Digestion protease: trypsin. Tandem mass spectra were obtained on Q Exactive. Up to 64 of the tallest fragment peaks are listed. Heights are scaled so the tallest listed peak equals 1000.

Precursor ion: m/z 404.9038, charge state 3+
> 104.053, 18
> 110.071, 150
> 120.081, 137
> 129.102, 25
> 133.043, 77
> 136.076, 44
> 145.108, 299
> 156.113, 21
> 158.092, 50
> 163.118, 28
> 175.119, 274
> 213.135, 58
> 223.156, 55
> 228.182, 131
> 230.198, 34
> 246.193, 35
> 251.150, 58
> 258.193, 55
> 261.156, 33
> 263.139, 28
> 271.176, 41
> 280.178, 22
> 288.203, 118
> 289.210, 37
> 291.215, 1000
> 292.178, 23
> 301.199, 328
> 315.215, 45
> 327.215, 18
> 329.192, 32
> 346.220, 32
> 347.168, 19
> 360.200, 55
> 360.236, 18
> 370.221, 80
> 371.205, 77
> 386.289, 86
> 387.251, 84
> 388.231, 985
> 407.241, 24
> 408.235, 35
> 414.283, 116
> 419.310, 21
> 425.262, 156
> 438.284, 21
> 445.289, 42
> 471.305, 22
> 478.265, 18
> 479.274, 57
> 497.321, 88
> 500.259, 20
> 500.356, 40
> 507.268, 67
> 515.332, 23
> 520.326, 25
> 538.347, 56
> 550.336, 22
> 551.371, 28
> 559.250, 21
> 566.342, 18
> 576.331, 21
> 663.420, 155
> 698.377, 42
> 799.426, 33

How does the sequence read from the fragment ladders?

A neutral mass of 1211.690 Da follows from the precursor at m/z 404.9038 with charge 3+.

Reading from the C-terminal end, the y series starts at water plus a proton (19.018):
y1 175.119: +156.101 = R
y2 288.203: +113.084 = L/I
y3 425.262: +137.059 = H
y4 538.347: +113.085 = L/I
y5 698.377: +160.030 = C(+57.02)
y6 799.426: +101.049 = T
The last y ion falls 413.27 short of MH+, which corresponds to tentatively L/I + R, after taking off the terminal +144.10, order unknown

b fragments, read from the N-terminus, starting with one proton (1.007):
b1 258.193: +257.186 = L/I with the terminal +144.10
b2 315.215: +57.022 = G
b3 414.283: +99.068 = V
b4 515.332: +101.049 = T

Peptide: [iTRAQ4plex]-LGVTC[Carbamidomethyl]IHIR | calculated mass: 1211.693 Da. The ladders do not distinguish L from I.

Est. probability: 99%
Assignments:
y1	175.12
y2	288.20
y3	425.26
y3++	213.14
y4	538.35
y5	698.38
y6	799.43
y8++	478.27
b1	258.19
b2	315.22
b3	414.28
b4	515.33
y1-NH3	158.09
y2-NH3	271.18
y3-NH3	408.24
b4-H2O	497.32
a1	230.20
a3	386.29
H immonium	110.07
C(cam) immonium	133.04
whole tag	145.11